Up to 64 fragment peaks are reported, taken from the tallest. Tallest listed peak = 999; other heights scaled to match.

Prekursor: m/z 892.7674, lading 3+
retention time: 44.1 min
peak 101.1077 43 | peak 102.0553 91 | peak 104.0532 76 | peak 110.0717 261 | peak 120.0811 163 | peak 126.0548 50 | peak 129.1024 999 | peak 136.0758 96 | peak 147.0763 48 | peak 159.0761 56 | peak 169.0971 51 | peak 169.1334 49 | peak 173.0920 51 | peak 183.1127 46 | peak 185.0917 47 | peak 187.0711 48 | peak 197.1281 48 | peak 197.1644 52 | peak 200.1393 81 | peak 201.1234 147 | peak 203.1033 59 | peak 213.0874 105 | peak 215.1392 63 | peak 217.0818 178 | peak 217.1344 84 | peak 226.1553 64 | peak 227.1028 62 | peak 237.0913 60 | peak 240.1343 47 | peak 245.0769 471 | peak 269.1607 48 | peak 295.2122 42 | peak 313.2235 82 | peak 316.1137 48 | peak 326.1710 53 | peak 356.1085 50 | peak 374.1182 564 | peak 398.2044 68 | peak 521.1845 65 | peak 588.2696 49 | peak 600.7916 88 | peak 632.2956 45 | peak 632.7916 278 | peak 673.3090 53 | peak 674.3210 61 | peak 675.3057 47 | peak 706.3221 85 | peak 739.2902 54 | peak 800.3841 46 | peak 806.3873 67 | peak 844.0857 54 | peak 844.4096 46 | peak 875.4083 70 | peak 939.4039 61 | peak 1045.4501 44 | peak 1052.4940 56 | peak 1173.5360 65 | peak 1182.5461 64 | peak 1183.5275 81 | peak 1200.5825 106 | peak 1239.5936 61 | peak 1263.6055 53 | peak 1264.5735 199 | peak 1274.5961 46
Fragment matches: 398.2044 = y3 +HLE, 673.3090 = y6 +TSS, 1045.4501 = y9 +EQD, 1173.5360 = y10 +K, 1182.5461 = y21 2+, 1274.5961 = y23 2+ +AI, 200.1393 = b2 +KA, 313.2235 = b3 +I, 183.1127 = b2-NH3, 295.2122 = b3-H2O, 101.1077 = a1, 102.0553 = imm(E), 104.0532 = imm(M), 110.0717 = imm(H)
ID: KAITDAAMMAEELKKEQDTSSHLE, probability 90%
Mods: none | Chemical formula: C111H186N30O42S2 | Error: +0.8 ppm | Share of listed intensity explained: 16% | Bond coverage: 7 of 23 | Order taken from the database: T4-K14, E16-D18, T19-S21, H22-E24

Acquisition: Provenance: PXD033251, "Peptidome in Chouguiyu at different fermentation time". The sample was prepared from Siniperca chuatsi. Conditions of this sample: material: fermented fish (Chouguiyu); treatment: spontaneous fermentation; time: 8 days fermentation; extract: peptide extract (0.01 M HCl, ethanol deproteinised). Measurement was carried out with no protease digestion. The measurements used Q Exactive HF as the mass spectrometer and HCD for fragmentation.